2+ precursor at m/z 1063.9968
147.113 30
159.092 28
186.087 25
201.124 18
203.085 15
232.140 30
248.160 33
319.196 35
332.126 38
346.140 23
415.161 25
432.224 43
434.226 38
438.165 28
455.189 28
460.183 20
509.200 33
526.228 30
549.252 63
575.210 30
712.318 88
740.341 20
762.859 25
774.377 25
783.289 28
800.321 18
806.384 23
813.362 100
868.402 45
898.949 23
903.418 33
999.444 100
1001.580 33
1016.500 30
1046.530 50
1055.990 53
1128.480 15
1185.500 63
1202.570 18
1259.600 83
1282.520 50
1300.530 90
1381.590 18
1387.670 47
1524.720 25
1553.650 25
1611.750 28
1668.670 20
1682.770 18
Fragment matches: y2 +GR (232.140); y4 +AE (432.224); y7 +NID (774.377); y8 +E (903.418); y9 +L (1016.500); y10 +W (1202.570); y11 +G (1259.600); y12 +Q (1387.670); y13 +H (1524.720); y13 2+ (762.859); y14 +S (1611.750); y14 2+ (806.384); y15 +A (1682.770); b2 +MA (203.085); b3 +E (332.126); b7 (740.341); b8 +Q (868.402); imm. W (159.092)
Likeliest peptide: MAELASHQGWLENIDAEGR (prob. 0.99)
Elemental formula: C90H139N27O31S
Monoisotopic mass: 2125.9851 Da
Error: -2.8 ppm
Matched intensity: 32%
Cleavages seen: 13 of 18
Protein's organism: Mus musculus
Observed mass: 2125.979 Da
Cleavage: one end was not made by the enzyme

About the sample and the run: The sample is from Mus musculus. Protease: trypsin. For these measurements the instrument was Q Exactive.